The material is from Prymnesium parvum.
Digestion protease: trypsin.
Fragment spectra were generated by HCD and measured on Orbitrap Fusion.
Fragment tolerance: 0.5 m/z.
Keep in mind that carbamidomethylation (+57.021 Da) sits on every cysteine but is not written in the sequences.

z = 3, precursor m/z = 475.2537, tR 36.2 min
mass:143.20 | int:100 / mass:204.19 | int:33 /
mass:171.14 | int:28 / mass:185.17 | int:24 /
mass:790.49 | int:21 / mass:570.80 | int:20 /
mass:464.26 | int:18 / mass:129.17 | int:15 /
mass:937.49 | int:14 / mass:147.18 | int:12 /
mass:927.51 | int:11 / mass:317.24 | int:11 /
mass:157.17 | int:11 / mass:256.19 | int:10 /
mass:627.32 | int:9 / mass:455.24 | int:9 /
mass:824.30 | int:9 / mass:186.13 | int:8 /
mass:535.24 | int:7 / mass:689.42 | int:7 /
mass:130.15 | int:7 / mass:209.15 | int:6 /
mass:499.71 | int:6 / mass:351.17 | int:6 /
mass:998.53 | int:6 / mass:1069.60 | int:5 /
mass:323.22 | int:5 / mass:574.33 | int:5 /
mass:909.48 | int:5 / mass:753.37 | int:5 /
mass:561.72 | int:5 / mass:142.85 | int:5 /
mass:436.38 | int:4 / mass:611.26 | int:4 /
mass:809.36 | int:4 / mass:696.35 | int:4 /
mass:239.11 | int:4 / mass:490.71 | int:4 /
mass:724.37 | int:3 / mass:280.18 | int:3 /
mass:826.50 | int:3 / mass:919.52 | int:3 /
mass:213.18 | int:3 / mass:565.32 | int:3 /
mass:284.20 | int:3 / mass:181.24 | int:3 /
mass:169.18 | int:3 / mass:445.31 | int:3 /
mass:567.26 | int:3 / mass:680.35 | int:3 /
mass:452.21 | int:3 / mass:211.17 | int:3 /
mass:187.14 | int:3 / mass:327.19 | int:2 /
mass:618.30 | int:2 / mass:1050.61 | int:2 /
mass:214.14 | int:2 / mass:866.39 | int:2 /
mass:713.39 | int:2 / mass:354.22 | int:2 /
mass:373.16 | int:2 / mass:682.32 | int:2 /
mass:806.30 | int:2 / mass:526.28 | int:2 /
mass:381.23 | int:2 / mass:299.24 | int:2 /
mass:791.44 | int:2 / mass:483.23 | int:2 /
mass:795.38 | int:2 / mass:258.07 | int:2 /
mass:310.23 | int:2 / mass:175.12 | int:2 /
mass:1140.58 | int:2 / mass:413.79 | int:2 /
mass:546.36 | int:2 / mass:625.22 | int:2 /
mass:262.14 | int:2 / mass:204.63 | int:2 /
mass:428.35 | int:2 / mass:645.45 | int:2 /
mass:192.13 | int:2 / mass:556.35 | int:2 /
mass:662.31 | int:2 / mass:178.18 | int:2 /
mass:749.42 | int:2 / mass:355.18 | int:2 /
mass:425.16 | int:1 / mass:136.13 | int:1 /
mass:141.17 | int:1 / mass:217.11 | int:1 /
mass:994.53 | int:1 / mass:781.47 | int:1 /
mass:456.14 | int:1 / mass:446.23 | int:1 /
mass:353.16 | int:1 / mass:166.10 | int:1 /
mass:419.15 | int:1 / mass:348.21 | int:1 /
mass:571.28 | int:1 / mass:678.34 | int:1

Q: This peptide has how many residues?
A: Peptide length = 14 residues.

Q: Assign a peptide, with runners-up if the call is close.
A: AVIAAAHTDEQIGK
Confidence: near certain, 99%

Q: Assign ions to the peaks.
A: 129.17 y1-H2O; 143.20 a2; 147.18 y1; 171.14 b2; 204.19 y2; 256.19 a3; 284.20 b3; 317.24 y3; 445.31 y4; 455.24 y8-H2O++; 464.26 y8++; 499.71 y9++; 535.24 y10++; 570.80 y11++; 574.33 y5; 627.32 y12++; 689.42 y6; 790.49 y7; 791.44 y7 13C; 909.48 y8-H2O; 927.51 y8; 998.53 y9; 1069.60 y10